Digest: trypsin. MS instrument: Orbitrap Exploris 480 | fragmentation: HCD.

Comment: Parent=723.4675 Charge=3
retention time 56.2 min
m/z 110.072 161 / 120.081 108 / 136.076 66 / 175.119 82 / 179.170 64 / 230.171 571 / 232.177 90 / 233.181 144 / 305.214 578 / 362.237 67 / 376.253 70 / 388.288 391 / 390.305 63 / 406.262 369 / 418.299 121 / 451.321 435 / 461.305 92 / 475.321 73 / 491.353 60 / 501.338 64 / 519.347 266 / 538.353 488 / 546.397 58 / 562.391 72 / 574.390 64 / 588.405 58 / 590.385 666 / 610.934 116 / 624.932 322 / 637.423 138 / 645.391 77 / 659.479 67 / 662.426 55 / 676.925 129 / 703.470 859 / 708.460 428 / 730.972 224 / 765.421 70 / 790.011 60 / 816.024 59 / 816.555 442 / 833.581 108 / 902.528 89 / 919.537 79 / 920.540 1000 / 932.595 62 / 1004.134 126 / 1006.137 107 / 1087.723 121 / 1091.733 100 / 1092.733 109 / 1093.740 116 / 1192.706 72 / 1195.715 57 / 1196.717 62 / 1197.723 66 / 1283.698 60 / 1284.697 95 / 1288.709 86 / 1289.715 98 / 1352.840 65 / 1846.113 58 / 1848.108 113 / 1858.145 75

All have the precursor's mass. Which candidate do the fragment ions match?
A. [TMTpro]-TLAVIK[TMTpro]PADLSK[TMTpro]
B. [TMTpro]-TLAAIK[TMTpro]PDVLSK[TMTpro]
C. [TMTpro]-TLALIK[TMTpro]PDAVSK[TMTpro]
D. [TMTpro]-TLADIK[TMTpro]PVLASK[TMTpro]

Candidate C.

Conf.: confident
Ion assignments:
y6 920.540
b4 703.470
b3 590.385
intact tag 305.214
y2 538.353
b5 816.555
y1 451.321
y4 708.460
b1 406.262
b6++ 624.932
b2 519.347
b8++ 730.972
y3 637.423
y7++ 676.925
y6-H2O 902.528
internal K[TMTpro]PD 645.391
a3 562.391
internal LIK[TMTpro] 659.479
y7 1352.840
b2-H2O 501.338
a2 491.353
y9++ 790.011
b10++ 816.024
internal IK[TMTpro] 546.397